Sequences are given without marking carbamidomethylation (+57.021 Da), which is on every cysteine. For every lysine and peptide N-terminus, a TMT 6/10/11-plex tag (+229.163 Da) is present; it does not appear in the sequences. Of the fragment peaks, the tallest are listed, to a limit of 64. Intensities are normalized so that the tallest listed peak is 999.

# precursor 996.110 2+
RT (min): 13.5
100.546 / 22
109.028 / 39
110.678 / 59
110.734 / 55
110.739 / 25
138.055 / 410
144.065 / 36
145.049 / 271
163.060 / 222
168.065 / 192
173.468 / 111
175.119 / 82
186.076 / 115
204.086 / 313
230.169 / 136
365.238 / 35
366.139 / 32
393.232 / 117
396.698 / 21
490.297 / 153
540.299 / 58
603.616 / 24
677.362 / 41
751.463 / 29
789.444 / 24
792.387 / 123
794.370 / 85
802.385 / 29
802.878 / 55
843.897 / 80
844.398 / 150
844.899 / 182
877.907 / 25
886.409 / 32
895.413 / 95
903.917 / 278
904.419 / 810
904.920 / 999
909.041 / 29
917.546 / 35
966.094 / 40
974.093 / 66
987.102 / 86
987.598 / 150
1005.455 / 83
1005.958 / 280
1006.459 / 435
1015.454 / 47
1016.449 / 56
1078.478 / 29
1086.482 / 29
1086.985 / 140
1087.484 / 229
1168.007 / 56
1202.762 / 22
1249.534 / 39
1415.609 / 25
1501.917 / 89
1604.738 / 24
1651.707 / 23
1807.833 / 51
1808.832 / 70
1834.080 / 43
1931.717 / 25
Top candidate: KKEELADTTLR
Posterior probability: 0.90
Also possible: none found
Calculated monoisotopic mass: 1990.2031 Da
Intensity explained: 10%
From protein: G protein beta subunit-like protein (CTHT_0026600, G0S6L1)
Protein's organism: Chaetomium thermophilum
Measured neutral mass: 1990.205 Da
Order not shown by the fragments: K1-E4, L5-D7, T8-L10
Identified fragments:
- y1, 175.119
- cleaved tag, 230.169
- y4, 490.297
- b7++, 751.463
- y7, 789.444
- parent-H2O++, 987.102
- parent-NH3++, 987.598
- b4, 1202.762
- b7, 1501.917

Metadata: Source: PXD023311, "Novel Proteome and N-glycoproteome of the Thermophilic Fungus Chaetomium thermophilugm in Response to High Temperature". Material from Thermochaetoides thermophila was analysed. Experimental condition: strain: CGMCC 3.17990; material: mycelium; medium: CCM medium; time: 3 days growth; temperature: 30, 50 and 55 °C mixed in one TMT set; fraction: 4. The proteins were cleaved with trypsin. Mass spectrometer Q Exactive Plus, fragmentation HCD.